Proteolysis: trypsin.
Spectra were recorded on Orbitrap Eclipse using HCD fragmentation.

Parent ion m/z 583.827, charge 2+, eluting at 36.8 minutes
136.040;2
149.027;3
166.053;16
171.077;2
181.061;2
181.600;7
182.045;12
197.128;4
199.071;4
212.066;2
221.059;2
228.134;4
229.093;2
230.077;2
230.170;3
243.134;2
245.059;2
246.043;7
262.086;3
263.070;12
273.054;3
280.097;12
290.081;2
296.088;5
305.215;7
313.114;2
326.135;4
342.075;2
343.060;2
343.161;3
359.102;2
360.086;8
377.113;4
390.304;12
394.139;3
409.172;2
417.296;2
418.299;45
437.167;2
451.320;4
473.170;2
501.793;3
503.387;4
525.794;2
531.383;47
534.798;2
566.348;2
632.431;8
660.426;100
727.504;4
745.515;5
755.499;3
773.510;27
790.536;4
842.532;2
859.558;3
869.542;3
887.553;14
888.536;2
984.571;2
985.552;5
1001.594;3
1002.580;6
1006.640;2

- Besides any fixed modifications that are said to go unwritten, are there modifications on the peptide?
  Yes, it carries a TMTpro tag on the N-terminus and oxidation on M7.

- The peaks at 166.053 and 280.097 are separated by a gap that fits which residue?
  That is a gap of 114.044, so it matches asparagine (N) (residue mass 114.043).

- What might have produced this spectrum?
  [TMTpro]-LLELNNM[Oxidation] - confident, 99%

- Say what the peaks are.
  - y1, 166.053
- internal-LN, 228.134
- internal-NN, 229.093
- internal-LE, 243.134
- y2-H2O, 262.086
- y2-NH3, 263.070
- y2, 280.097
- intact tag, 305.215
- y3-NH3, 377.113
- a1, 390.304
- y3, 394.139
- b1, 418.299
- a2, 503.387
- b2, 531.383
- a3, 632.431
- b3, 660.426
- a4, 745.515
- b4-H2O, 755.499
- b4, 773.510
- a5, 859.558
- b5-H2O, 869.542
- b5, 887.553
- b6-NH3, 984.571
- b6, 1001.594